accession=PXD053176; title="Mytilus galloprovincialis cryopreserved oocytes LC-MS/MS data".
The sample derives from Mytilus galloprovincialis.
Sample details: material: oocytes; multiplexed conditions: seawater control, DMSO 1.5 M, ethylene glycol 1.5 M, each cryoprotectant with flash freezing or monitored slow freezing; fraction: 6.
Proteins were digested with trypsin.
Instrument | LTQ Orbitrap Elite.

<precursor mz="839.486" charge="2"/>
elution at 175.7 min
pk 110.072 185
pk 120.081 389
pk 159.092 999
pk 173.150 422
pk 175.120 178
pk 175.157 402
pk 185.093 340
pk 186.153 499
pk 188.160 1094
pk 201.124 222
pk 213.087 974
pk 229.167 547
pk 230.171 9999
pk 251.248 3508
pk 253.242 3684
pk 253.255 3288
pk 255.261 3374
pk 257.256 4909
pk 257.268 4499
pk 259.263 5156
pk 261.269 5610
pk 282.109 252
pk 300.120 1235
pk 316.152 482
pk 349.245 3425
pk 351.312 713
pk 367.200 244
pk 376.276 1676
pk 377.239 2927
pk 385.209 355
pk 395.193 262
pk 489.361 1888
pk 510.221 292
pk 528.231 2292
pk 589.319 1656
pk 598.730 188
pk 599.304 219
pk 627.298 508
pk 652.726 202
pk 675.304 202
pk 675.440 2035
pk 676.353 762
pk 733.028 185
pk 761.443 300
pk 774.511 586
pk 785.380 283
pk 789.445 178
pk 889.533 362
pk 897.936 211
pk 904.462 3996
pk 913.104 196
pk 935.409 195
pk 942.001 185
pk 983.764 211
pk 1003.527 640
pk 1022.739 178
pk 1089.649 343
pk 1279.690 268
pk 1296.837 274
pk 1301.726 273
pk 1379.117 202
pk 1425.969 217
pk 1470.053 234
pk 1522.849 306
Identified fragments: 376.276: y1, 489.361: y2, 675.440: y3, 774.511: y4, 889.533: y5, 1089.649: y7, 1301.726: y9, 377.239: b1, 589.319: b3, 676.353: b4, 789.445: b5, 904.462: b6, 1003.527: b7, 349.245: a1, 761.443: a5, 282.109: PDS-18 internal, 300.120: PDS internal, 316.152: DSI internal, 528.231: PDSID internal, 627.298: PDSIDV internal, 120.081: immonium F, 159.092: immonium W, 230.171: whole tag
ID: (tmt)-FPDSIDVWLK(tmt) (0.99)
Modified residues: a TMT 6/10/11-plex tag on the N-terminus and a TMT 6/10/11-plex tag on K10
Formula: C75[13C]8H126N14[15N]2O20
Theoretical neutral mass: 1676.9543 Da
Explained intensity: 45%
Bond coverage: 8 of 9
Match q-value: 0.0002
From protein: Transmembrane protein 214 (MGAL_10B007178, A0A8B6EA93)
Protein positions: 127-136
Measured neutral mass: 1676.957 Da
Order not shown by the fragments: P2-D3